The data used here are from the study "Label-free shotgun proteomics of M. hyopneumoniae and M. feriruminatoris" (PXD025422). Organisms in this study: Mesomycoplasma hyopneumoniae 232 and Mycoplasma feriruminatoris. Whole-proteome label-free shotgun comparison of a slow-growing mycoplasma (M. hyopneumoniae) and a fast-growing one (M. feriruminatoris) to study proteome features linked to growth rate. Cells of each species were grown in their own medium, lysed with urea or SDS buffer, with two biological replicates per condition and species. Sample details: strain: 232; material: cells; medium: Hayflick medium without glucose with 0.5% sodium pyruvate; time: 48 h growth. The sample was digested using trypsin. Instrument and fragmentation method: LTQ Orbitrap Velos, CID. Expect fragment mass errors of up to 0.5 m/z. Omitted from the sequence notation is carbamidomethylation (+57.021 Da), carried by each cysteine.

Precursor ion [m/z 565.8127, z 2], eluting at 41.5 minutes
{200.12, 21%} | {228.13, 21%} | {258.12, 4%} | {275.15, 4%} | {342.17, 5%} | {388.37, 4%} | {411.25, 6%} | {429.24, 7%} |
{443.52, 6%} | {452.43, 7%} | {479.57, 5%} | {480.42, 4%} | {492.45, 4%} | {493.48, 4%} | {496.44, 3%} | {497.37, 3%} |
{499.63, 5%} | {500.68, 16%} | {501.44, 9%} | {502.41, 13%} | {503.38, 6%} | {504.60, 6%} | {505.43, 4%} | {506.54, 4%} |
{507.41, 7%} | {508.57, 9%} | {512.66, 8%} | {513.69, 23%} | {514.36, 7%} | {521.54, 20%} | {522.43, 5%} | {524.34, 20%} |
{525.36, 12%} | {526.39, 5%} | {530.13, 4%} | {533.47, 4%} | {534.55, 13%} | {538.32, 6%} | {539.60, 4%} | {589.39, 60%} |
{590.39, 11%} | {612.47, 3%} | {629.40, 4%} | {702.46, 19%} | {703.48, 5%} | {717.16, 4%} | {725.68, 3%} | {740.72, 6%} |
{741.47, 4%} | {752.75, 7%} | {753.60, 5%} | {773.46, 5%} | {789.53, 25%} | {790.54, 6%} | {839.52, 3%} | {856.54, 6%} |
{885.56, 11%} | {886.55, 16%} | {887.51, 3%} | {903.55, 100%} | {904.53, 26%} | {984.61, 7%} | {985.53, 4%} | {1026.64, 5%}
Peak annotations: 200.12 a2; 228.13 b2; 258.12 y2-17; 275.15 y2; 342.17 b3; 388.37 y3; 411.25 b4-18; 429.24 b4; 502.41 y4; 514.36 a5; 524.34 b5-18; 589.39 y5; 590.39 y5 isotope; 629.40 b6; 702.46 y6; 703.48 y6 isotope; 789.53 y7; 790.54 y7 isotope; 839.52 b8-17; 856.54 b8; 885.56 y8-18; 886.55 y8-17; 887.51 y8-17 isotope; 903.55 y8; 904.53 y8 isotope; 984.61 b9; 985.53 b9 isotope
Best hit: NINSISNIQK (99%)
Modifications: none
Molecular formula: C47H83N15O17
Mass error: +1.5 ppm
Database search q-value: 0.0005
Protein: Aspartyl/glutamyl-tRNA(Asn/Gln) amidotransferase subunit B (gatB, Q602C0)
Residues: 210-219
Protein's organism: Mesomycoplasma hyopneumoniae
Stretches of unproven order: N1-I2